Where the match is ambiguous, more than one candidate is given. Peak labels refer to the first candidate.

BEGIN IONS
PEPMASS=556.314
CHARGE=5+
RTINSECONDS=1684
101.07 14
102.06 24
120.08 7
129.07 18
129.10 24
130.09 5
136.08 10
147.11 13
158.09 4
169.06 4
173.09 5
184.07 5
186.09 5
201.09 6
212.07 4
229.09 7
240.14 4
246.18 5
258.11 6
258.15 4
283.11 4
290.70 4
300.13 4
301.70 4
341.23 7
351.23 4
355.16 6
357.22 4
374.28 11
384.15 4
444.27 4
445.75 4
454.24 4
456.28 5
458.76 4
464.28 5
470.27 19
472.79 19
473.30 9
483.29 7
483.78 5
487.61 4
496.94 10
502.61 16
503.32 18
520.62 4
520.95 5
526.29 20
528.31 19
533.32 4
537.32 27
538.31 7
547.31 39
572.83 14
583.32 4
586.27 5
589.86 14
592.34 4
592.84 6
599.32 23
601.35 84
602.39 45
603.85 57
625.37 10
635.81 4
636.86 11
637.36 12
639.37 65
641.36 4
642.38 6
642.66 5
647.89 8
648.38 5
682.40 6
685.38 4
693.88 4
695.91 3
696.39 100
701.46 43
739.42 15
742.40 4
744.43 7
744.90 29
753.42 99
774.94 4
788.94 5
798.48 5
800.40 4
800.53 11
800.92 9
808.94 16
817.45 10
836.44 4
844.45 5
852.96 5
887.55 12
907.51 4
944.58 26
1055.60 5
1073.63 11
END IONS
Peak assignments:
101.07: imm Q
102.06: imm E
129.07: int(AG)
129.10: y1-H2O
130.09: y1-NH3
147.11: y1
158.09: int(AN-CO)
173.09: int(AE-CO)
186.09: int(AN)
201.09: int(AE)
229.09: int(NN)
240.14: int(EK-H2O)
246.18: y2
258.11: int(GAE)
258.15: int(EK)
301.70: y5²⁺
341.23: b3
351.23: y6²⁺
357.22: int(VEK)
374.28: y3
456.28: int(VVEK)
464.28: y9-NH3²⁺
470.27: b4
472.79: y9²⁺
502.61: b13³⁺
503.32: y4
526.29: b14³⁺
528.31: y10-H2O²⁺
537.32: y10²⁺
538.31: b9-H2O²⁺
547.31: b9²⁺
572.83: y11²⁺
592.34: y12-H2O²⁺
599.32: b5
601.35: y12²⁺
602.39: y5
603.85: b10²⁺
636.86: y13²⁺
637.36: y13²⁺ isotope
639.37: b11²⁺
685.38: y14-NH3²⁺
693.88: y14²⁺
696.39: b12²⁺
701.46: y6
742.40: y15-NH3²⁺
744.90: b13-NH3²⁺
753.42: b13²⁺
788.94: b14²⁺
800.53: y7
808.94: b15-NH3²⁺
817.45: b15²⁺
844.45: b16-NH3²⁺
852.96: b16²⁺
887.55: y8
944.58: y9
1073.63: y10
Sequences that fit:
- RALEEPLRQIANNAGAEGSVVVEKVK, confident, 99%
Modified residues: none | Intensity explained: 81% | Bonds covered: 20 of 25 | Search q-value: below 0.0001 | From protein: Chaperonin GroEL (groEL, A0A1M6E6S5) | Residues: 444-469 | Precursor neutral mass: 2776.534 Da

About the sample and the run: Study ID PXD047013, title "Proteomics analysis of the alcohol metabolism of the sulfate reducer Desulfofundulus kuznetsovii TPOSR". Sample origin: Desulfofundulus sp. TPOSR. Sample conditions: strain: TPOSR (DSM 110707); genome: GCF_011393055.1; material: cells; treatment: lactate (20 mM) as electron donor; time: mid-exponential phase. The peptides come from proteins digested with trypsin. The spectra come from Orbitrap Exploris 480, and fragmentation was by HCD.